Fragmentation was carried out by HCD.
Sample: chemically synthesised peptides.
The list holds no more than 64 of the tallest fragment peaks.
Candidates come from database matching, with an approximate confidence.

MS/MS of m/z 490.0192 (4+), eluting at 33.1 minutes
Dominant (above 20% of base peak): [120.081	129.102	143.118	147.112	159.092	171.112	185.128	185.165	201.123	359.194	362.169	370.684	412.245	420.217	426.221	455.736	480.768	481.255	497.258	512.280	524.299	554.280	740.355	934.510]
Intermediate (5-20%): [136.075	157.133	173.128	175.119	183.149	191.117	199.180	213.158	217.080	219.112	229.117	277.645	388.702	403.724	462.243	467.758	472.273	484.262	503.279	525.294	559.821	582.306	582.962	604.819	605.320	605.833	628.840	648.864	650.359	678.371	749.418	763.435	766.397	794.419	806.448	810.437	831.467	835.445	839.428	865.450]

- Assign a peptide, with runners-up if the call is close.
  VLLHSAQGQLAVWGAGGHR (99%)

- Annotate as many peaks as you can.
  143.12 = internal AV-28, 157.13 = internal LA-28, 159.09 = imm. W, 171.11 = internal AV, 175.12 = y1, 185.13 = internal LA, 185.17 = a2, 213.16 = b2, 277.65 = y6(2+), 362.17 = y7-17(2+), 370.68 = y7(2+), 420.22 = y8(2+), 426.22 = y4, 455.74 = y9(2+), 467.76 = b9(2+), 497.26 = y5, 512.28 = y10(2+), 524.30 = b10(2+), 554.28 = y6, 559.82 = b11(2+), 582.31 = y17(3+), 604.82 = y12(2+), 605.32 = y12(2+) iso1, 740.36 = y7, 806.45 = b8, 839.43 = y8, 934.51 = b9

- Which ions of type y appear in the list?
  y1, y4, y5, y6, y7, y8, y9, y10, y12 and y17.

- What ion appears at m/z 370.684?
  That's y7(2+) at m/z 370.684, in other words the last 7 residues (WGAGGHR), charge 2+.

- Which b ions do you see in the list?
  b2, b8, b9, b10 and b11.